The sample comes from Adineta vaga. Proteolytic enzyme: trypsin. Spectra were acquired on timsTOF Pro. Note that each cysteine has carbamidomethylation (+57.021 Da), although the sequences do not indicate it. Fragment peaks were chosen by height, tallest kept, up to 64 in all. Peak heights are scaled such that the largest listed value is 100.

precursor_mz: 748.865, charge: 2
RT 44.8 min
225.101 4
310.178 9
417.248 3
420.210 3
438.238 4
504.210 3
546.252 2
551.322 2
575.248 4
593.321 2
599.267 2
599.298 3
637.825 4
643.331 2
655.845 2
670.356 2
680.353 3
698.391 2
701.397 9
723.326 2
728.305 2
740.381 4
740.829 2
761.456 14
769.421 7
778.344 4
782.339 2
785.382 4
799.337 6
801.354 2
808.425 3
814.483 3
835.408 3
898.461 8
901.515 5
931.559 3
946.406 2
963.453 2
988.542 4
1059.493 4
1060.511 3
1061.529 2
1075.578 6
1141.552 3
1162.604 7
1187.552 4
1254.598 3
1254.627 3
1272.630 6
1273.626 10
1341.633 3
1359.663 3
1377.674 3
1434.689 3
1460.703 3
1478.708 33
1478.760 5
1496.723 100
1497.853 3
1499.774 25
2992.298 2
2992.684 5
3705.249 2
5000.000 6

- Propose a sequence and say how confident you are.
  HSPNYEAFLQYK, very high

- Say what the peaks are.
  310.178 (y2), 438.238 (y3), 551.322 (y4), 698.391 (y5), 769.421 (y6), 898.461 (y7), 1061.529 (y8), 1272.630 (y10), 1359.663 (y11), 225.101 (b2), 599.267 (b5), 728.305 (b6), 799.337 (b7), 946.406 (b8), 1059.493 (b9), 1187.552 (b10), 1254.627 (y10-H2O), 1341.633 (y11-H2O), 1496.723 (precursor)

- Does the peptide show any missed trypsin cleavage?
  No missed cleavages.